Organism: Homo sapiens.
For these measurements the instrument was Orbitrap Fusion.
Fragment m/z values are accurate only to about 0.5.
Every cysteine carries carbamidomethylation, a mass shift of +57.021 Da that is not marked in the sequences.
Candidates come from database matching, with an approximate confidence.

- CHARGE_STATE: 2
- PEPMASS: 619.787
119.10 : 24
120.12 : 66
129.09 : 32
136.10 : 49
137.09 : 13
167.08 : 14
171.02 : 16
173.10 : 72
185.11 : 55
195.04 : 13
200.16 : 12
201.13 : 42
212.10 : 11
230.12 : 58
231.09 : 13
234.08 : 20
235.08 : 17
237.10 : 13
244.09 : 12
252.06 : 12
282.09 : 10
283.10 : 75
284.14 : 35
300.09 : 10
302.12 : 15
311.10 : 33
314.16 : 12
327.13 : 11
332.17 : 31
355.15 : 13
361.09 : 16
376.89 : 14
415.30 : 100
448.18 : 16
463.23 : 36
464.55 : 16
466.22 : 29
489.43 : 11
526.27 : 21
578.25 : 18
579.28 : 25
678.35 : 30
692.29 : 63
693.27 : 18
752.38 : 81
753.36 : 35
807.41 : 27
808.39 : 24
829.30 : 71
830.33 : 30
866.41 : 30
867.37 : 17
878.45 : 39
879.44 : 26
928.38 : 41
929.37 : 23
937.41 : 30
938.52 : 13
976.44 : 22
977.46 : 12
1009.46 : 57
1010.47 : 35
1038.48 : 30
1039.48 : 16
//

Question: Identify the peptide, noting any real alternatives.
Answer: FYVHNDMFR[Label:13C(6)15N(4)] 0.99

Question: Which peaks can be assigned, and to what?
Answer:
  136.10 imm Y
  167.08 y(1)-H2O
  185.11 y(1)
  283.10 a(2)
  311.10 b(2)
  314.16 y(2)-H2O
  332.17 y(2)
  415.30 y(6)(2+)
  463.23 y(3)
  578.25 y(4)
  692.29 y(5)
  693.27 y(5)+i
  829.30 y(6)
  830.33 y(6)+i
  928.38 y(7)
  929.37 y(7)+i

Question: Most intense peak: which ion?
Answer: Identity of m/z 415.30: y(6)(2+) - the last 6 residues (HNDMFR), charge 2+.

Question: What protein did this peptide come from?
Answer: Ras GTPase-activating protein-binding protein 2 (G3BP2, Q9UN86), residues 124 to 132.

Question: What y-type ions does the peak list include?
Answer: y1, y2, y3, y4, y5, y6 and y7.